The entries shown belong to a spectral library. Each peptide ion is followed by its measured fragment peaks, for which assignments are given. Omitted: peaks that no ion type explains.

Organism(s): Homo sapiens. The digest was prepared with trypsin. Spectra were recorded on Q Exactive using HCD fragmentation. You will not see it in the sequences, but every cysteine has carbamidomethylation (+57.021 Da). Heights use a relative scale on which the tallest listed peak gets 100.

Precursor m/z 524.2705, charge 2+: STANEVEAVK
102.055:23 "imm(E)"
129.102:76 "y1-18"
130.086:33 "y1-17"
147.113:66 "y1"
161.092:82 "a2"
171.076:100 "b2-18"
186.087:11 "internal-AN"
189.087:46 "b2"
216.098:9 "internal-NE-28"
229.118:10 "internal-EV"
242.113:37 "b3-18"
244.093:23 "internal-NE"
246.180:10 "y2"
300.154:11 "internal-VEA"
315.129:18 "internal-ANE"
317.218:32 "y3"
343.162:24 "internal-NEV"
414.197:10 "internal-ANEV"
446.261:41 "y4"
545.329:32 "y5"
674.369:32 "y6"
788.418:45 "y7"
859.449:65 "y8"
Certainty: very high, 99%